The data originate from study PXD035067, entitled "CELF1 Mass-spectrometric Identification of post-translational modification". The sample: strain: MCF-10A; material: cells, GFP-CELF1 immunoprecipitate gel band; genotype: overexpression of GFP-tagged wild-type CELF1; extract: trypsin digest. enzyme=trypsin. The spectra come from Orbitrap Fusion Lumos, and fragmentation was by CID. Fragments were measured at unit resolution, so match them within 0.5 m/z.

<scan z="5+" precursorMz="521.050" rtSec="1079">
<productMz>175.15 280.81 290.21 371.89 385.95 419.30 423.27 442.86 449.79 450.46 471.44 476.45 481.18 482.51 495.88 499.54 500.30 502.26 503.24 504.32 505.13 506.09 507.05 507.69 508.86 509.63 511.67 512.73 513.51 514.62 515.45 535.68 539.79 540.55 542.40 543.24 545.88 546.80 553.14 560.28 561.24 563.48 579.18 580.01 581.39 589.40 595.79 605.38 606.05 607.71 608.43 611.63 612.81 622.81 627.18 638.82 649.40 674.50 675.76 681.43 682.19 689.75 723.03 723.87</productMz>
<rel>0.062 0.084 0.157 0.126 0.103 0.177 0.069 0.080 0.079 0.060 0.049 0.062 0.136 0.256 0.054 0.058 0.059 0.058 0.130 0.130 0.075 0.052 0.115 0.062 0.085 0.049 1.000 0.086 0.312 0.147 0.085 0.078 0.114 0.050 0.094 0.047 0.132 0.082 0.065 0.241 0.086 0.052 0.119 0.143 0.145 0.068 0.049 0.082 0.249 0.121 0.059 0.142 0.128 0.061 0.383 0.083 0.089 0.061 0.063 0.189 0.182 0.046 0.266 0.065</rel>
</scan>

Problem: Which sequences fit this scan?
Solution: PGMHHPIQMKPADSEKNNAVEDR [99%]

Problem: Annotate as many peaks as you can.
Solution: y1 175.15, b5(2+) 280.81, y2 290.21, b7(2+) 385.95, y3 419.30, b4 423.27, y13(3+) 482.51, y4-H2O 500.30, b5 560.28, b5 isotope 561.24, y10(2+) 581.39, y5 589.40, y16(3+) 611.63, y11(2+) 638.82, y12(2+) 674.50, y13(2+) 723.03

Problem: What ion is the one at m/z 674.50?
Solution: The ion at m/z 674.50 is y12(2+), corresponding to the last 12 residues (ADSEKNNAVEDR), charge 2+.

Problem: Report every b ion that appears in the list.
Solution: b4, b5 and b7.